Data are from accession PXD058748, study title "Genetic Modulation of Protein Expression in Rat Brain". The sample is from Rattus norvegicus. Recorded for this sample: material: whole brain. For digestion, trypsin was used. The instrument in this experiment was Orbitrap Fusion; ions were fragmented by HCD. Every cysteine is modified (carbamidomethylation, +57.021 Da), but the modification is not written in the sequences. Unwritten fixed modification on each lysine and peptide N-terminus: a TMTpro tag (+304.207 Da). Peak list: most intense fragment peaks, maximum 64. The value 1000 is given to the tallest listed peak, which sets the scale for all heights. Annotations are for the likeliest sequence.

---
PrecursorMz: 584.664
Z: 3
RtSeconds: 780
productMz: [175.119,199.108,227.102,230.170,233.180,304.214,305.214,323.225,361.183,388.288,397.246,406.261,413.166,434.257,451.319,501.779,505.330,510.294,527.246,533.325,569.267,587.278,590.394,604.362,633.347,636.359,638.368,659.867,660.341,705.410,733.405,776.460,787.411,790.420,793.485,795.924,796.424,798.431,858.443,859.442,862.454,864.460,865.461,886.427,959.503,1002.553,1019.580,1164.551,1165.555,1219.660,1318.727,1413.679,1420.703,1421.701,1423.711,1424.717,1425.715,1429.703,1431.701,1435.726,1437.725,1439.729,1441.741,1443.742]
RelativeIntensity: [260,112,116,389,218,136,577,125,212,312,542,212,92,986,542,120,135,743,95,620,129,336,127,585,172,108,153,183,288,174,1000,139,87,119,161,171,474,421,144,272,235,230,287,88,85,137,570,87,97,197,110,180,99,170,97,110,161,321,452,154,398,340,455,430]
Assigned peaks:
451.319  y1 +K
304.214  y2²⁺ +R
793.485  y4 +GE
397.246  y4²⁺
1019.580  y6 +PE
510.294  y6²⁺
1219.660  y8 +AE
1318.727  y9 +V
659.867  y9²⁺
434.257  b1 +E
533.325  b2 +V
604.362  b3 +A
733.405  b4 +E
959.503  b6 +PE
590.394  y2-NH3
776.460  y4-NH3
1002.553  y6-NH3
501.779  y6-NH3²⁺
406.261  a1
505.330  a2
705.410  a4
199.108  internal EP-CO
227.102  internal EP
413.166  internal EPEG
569.267  internal PEGER
305.214  whole tag
Assignment: EVAEPEGERK
Chance of being right: 99%
Modifications: only the fixed ones | Explained intensity: 49% | Bonds covered: 7 of 9